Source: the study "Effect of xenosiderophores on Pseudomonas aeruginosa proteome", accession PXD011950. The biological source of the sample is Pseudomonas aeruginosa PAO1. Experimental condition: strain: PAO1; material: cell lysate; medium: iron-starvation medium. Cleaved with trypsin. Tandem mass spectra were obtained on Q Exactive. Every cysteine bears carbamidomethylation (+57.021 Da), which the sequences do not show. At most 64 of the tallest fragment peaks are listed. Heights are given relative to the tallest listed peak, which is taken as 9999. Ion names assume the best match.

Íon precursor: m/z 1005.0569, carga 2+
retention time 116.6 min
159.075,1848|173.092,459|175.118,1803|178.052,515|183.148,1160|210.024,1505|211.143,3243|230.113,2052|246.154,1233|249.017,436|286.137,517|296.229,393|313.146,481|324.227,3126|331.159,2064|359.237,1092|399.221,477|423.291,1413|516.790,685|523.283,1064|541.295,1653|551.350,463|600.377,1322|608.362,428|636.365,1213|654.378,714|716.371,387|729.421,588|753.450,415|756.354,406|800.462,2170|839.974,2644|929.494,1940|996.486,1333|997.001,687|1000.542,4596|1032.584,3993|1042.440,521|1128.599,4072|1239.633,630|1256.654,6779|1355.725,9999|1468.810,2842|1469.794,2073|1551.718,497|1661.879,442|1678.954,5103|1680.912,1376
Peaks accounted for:
175.118 y1 +R
246.154 y2 +A
359.237 y3 +L
600.377 y5 +QL
729.421 y6 +E
800.462 y7 +A
929.494 y8 +E
1000.542 y9 +A
1128.599 y10 +Q
1256.654 y11 +Q
1355.725 y12 +V
1468.810 y13 +I
1678.954 y15 +PL
839.974 y15^2
159.075 b2 +SA
230.113 b3 +A
331.159 b4 +T
541.295 b6 +PL
654.378 b7 +I
753.450 b8 +V
1239.633 y11-17
313.146 b4-18
523.283 b6-18
636.365 b7-18
173.092 internal AT
183.148 internal PL-28
211.143 internal PL
324.227 internal PLI
423.291 internal PLIV
551.350 internal PLIVQ
Possible sequences:
#1 SAATPLIVQQAEAEQLLAR: 99%
PTMs: none | Molecular formula: C87H149N25O29 | Monoisotopic mass: 2008.0953 Da | Mass error: +2.0 ppm | Intensity explained: 80% | Cleavages seen: 15 of 18 | Residues whose order the peaks leave open: S1-A2, P5-L6, Q15-L16